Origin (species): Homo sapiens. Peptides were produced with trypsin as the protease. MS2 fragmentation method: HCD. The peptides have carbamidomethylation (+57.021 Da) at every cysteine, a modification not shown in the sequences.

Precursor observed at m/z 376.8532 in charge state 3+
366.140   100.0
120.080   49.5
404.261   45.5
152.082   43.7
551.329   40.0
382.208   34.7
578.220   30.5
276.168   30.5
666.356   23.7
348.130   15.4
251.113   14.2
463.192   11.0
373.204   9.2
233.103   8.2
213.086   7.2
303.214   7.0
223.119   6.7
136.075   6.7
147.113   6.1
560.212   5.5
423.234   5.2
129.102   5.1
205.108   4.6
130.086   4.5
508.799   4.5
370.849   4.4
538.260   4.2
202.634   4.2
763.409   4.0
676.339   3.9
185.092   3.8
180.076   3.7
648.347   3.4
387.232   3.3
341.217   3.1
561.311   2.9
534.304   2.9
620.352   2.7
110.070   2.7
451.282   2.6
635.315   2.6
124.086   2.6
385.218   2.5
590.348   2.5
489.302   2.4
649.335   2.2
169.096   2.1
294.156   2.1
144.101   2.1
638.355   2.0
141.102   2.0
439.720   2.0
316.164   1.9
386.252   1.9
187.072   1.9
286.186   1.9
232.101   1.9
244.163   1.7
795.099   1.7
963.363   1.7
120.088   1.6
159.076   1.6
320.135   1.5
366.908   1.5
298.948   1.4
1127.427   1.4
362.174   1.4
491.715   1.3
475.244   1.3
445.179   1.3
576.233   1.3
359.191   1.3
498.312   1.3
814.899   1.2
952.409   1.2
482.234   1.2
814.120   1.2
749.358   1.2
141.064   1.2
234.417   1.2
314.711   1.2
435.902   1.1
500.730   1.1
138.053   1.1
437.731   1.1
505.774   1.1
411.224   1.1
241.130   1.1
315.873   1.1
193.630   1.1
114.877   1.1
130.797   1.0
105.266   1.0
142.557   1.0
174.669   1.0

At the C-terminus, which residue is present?
Lysine, written K.

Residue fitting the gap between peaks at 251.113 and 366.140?
The difference is 115.027, which corresponds to aspartate (D), residue mass 115.027.

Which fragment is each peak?
mz,ion
147.113,y1 +K
303.214,y2 +R
404.261,y3 +T
202.634,y3++
551.329,y4 +F
276.168,y4++
666.356,y5 +D
763.409,y6 +P
382.208,y6++
439.720,y7++ +D
475.244,y8++ +A
180.076,b1 +[Acetyl]-H
251.113,b2 +A
366.140,b3 +D
463.192,b4 +P
232.101,b4++
578.220,b5 +D
129.102,y1-H2O
130.086,y1-NH3
286.186,y2-NH3
386.252,y3-H2O
387.232,y3-NH3
193.630,y3-H2O++
534.304,y4-NH3
648.347,y5-H2O
649.335,y5-NH3
373.204,y6-H2O++
233.103,b2-H2O
348.130,b3-H2O
445.179,b4-H2O
560.212,b5-H2O
152.082,a1
223.119,a2
370.849,precursor-H2O+++
159.076,AD-CO internal
185.092,DP-CO internal
187.072,AD internal
213.086,DP internal
110.070,imm H
120.080,imm F

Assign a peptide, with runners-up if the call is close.
[Acetyl]-HADPDFTRK
Confidence: 0.99

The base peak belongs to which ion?
The ion b3 accounts for m/z 366.140: the first 3 residues (HAD), charge 1+.

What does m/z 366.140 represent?
The ion b3 gives the peak at m/z 366.140; it corresponds to the first 3 residues (HAD), charge 1+.

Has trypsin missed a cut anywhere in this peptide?
1, after R8.